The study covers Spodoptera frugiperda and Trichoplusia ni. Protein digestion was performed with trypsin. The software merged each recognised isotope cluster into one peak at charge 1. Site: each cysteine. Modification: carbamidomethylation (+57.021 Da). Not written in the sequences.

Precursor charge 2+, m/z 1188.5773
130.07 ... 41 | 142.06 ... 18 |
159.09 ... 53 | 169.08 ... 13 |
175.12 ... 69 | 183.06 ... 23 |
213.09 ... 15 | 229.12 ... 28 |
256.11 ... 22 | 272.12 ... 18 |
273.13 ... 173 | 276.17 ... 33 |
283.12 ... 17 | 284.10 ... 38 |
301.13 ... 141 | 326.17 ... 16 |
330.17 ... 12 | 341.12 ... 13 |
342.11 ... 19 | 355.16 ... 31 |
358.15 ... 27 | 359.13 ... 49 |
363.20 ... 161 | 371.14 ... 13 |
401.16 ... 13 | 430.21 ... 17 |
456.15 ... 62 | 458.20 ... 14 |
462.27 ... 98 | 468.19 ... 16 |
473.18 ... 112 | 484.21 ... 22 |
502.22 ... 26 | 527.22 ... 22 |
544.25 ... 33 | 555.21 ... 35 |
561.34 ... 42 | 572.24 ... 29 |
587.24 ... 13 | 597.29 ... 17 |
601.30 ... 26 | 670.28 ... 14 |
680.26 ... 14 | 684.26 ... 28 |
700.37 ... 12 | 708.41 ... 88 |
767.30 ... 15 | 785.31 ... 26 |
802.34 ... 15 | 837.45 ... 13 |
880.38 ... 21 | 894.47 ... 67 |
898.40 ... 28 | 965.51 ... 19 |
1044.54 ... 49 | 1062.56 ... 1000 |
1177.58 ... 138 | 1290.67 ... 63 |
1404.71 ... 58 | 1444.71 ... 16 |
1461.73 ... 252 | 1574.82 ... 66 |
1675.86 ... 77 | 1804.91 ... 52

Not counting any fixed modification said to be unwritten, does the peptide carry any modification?
The answer is no.

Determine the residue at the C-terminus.
Arginine, written R.

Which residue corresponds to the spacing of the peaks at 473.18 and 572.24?
With a residue mass of 99.07, valine (V) matches the gap of 99.06.

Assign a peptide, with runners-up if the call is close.
NWGDVETLGNLDPAGEFVVSTR
Confidence in the match: near certain, 99%
Not ruled out: -

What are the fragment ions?
1062.56: y10+ | 1461.73: y14+ | 273.13: a2+ | 363.20: y3+ | 301.13: b2+ | 1177.58: y11+ | 473.18: b4+ | 462.27: y4+ | 708.41: y6+ | 1675.86: y16+ | 175.12: y1+ | 894.47: y8+ | 1574.82: y15+ | 1290.67: y12+ | 456.15: b4-NH3+ | 1404.71: y13+ | 159.09: immonium W | 1804.91: y17+ | 1044.54: y10-H2O+ | 359.13: internal-WGD | 561.34: y5+ | 284.10: b2-NH3+ | 555.21: b5-NH3+ | 544.25: a5+ | 276.17: y2+ | 355.16: internal-PAGE | 572.24: b5+ | 229.12: internal-VE | 684.26: b6-NH3+ | 898.40: b8-NH3+ | 358.15: b3+ | 601.30: internal-PAGEFV | 785.31: b7-NH3+ | 965.51: y9+ | 272.12: internal-GDV | 283.12: b2-H2O+ | 1444.71: y14-NH3+ | 326.17: internal-LDP | 802.34: b7+ | 213.09: internal-DP | 458.20: internal-WGDV | 401.16: internal-GDVE | 341.12: b3-NH3+ | 837.45: y7+ | 330.17: internal-VET

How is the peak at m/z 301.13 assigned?
The ion b2+ accounts for m/z 301.13: the first 2 residues (NW), charge 1+.

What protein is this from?
arginine kinase (LOC118269617, A0A9R0DWE2, Spodoptera frugiperda), residues 144 to 165; number of other genes with the same peptide: 2.

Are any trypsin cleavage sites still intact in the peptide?
No site was missed.